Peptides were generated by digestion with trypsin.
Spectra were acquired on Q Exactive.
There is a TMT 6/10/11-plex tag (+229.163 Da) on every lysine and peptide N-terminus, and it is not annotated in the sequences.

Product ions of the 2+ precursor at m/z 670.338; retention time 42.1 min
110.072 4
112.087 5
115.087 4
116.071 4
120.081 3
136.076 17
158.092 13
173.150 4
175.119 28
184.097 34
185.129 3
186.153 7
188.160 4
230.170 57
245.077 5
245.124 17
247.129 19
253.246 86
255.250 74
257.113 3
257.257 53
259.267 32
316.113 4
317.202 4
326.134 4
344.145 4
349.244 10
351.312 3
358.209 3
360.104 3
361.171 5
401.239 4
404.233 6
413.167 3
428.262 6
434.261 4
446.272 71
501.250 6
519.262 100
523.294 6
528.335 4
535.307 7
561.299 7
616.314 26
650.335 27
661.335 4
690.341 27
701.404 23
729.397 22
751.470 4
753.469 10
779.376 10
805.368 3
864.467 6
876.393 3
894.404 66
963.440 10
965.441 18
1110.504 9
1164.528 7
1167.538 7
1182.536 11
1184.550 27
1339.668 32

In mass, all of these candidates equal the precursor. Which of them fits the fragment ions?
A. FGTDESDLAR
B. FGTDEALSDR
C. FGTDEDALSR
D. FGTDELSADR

The answer is C, FGTDEDALSR.

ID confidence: 99%
Peak assignments:
  175.119 y1
  446.272 y4
  561.299 y5
  690.341 y6
  805.368 y7
  963.440 y9
  434.261 b2
  535.307 b3
  650.335 b4
  779.376 b5
  894.404 b6
  965.441 b7
  158.092 y1-NH3
  245.124 y2-NH3
  358.209 y3-NH3
  428.262 y4-H2O
  876.393 b6-H2O
  349.244 a1
  661.335 prec-H2O++
  1339.668 prec
  316.113 int(EDA)
  360.104 int(DED)
  112.087 imm. R-NH3
  120.081 imm. F
  230.170 whole tag